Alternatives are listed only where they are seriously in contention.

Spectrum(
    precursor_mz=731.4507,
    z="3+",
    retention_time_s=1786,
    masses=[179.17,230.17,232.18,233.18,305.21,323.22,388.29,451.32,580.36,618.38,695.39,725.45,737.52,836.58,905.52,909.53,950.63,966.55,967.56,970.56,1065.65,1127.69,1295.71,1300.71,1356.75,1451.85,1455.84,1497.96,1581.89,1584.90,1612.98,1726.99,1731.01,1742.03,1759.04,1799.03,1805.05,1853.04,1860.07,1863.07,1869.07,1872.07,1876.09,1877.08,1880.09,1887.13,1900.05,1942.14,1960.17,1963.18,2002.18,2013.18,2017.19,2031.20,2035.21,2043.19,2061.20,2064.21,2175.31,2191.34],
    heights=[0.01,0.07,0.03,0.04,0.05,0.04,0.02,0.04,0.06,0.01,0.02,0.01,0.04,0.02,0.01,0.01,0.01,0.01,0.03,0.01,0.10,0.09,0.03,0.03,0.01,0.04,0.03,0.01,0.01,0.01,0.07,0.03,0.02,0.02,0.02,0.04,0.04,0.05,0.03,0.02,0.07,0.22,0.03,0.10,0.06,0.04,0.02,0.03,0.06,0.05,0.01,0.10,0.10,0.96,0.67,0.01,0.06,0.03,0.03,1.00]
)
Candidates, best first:
- [TMTpro]-K[TMTpro]VNDK[TMTpro]DEK[TMTpro] (prob. 90%)
Elemental formula: C72[13C]28H170N16[15N]8O28 | Calculated monoisotopic mass: 2191.3319 Da | Cleavages seen: 7 of 7 | Measured neutral mass: 2191.330 Da | Order not fixed by the main ion series: none
What each peak is:
| m/z | ion |
|---|---|
| 1065.65 | b4 |
| 1127.69 | y4 |
| 1612.98 | b6 |
| 580.36 | y2 |
| 305.21 | cleaved tag |
| 737.52 | b1 |
| 451.32 | y1 |
| 695.39 | y3 |
| 1742.03 | b7 |
| 836.58 | b2 |
| 1497.96 | b5 |
| 950.63 | b3 |
| 725.45 | parent-H2O^3 |
| 1356.75 | y6 |

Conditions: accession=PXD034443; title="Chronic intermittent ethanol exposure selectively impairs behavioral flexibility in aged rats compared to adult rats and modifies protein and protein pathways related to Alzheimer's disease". Species of origin: Rattus norvegicus. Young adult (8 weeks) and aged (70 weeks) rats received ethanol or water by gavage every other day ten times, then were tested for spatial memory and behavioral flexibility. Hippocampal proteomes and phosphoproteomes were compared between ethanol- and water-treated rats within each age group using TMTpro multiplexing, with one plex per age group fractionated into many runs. The sample: material: hippocampus; time: aged (70 weeks old at start); tmt mix: ethanol gavage and water gavage rats; fraction: 10. Digestion of the proteins employed trypsin. Spectrometer: Q Exactive HF.